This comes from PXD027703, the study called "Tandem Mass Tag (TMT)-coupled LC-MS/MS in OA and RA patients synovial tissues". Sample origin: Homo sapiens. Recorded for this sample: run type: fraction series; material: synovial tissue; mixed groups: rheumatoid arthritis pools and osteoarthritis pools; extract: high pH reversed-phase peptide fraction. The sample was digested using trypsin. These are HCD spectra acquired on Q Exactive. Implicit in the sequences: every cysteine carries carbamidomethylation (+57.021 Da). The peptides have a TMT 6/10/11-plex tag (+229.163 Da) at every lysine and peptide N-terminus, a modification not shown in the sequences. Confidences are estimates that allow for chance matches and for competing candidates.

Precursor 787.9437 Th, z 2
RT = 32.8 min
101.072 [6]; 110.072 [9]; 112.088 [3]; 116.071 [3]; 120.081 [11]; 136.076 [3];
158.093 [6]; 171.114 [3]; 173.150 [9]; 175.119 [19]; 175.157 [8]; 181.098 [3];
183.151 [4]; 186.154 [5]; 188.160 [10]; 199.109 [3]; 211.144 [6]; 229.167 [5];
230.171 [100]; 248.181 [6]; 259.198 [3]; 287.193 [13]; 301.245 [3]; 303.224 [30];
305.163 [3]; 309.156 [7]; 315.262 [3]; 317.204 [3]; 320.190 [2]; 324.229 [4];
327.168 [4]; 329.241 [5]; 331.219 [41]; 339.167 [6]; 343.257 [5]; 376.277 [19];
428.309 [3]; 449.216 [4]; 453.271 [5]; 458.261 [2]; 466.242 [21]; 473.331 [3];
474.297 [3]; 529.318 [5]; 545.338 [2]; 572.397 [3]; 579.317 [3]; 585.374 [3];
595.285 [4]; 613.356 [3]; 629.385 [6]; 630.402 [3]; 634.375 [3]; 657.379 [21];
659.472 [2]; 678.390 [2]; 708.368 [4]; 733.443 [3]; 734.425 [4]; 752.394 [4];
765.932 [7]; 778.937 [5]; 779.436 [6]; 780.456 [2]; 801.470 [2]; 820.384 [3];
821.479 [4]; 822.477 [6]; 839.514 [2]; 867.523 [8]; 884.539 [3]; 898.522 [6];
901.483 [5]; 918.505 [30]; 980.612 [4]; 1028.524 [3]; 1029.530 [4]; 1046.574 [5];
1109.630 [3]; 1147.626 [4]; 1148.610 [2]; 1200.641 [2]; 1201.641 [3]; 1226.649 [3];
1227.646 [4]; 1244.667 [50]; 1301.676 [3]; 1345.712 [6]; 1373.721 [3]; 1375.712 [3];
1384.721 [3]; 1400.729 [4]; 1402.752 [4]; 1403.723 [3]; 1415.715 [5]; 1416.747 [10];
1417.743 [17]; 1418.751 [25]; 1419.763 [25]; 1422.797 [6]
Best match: TPTQPLLESGFR
Estimated confidence: secure, 99%
Matched intensity: 56%; Cleavages seen: 8 of 11; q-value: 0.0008; Protein's organism: Homo sapiens; Neutral mass: 1573.873 Da
Matched peaks:
175.119	y1
466.242	y4
595.285	y5
708.368	y6
918.505	y8
1046.574	y9
1147.626	y10
1244.667	y11
331.219	b1
529.318	b3
657.379	b4
867.523	b6
980.612	b7
1109.630	b8
158.093	y1-NH3
305.163	y2-NH3
449.216	y4-NH3
901.483	y8-NH3
1029.530	y9-NH3
1226.649	y11-H2O
1227.646	y11-NH3
303.224	a1
629.385	a4
778.937	prec-H2O++
779.436	prec-NH3++
309.156	int(PTQ-H2O)
324.229	int(PLL)
327.168	int(PTQ)
453.271	int(PLLE)
101.072	immonium Q
112.088	immonium R-NH3
120.081	immonium F
230.171	tag ion